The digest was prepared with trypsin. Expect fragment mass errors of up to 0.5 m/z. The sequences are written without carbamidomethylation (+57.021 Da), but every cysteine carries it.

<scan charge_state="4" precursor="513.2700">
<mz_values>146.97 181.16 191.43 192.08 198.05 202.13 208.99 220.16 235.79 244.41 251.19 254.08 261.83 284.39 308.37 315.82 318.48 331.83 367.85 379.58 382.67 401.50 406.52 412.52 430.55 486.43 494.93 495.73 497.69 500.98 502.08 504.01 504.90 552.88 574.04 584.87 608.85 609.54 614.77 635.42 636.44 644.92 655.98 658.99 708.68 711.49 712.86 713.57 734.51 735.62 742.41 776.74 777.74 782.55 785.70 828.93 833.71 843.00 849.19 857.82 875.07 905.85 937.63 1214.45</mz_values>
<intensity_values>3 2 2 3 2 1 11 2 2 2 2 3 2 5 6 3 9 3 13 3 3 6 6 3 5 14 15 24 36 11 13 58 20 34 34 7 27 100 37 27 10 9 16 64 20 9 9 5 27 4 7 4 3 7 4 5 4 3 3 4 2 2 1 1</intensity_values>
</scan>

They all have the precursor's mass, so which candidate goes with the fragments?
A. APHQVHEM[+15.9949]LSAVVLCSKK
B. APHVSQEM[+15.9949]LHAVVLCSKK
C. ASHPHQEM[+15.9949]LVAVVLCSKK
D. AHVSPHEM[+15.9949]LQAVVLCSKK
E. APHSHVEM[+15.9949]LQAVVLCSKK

Option D, AHVSPHEM[+15.9949]LQAVVLCSKK.

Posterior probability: 0.99
Peak identities: b11++ (609.54); b12++ (658.99); y16+++ (614.77); y14+++ (552.88); b10++ (574.04); y6 (734.51); y5 (635.42); b13++ (708.68); y6++ (367.85); b9-H2O++ (500.98); b2 (208.99); y5 isotope (636.44); y12++ (711.49); y5++ (318.48); b3 (308.37); y6 isotope (735.62); y7 (833.71); y1 (146.97)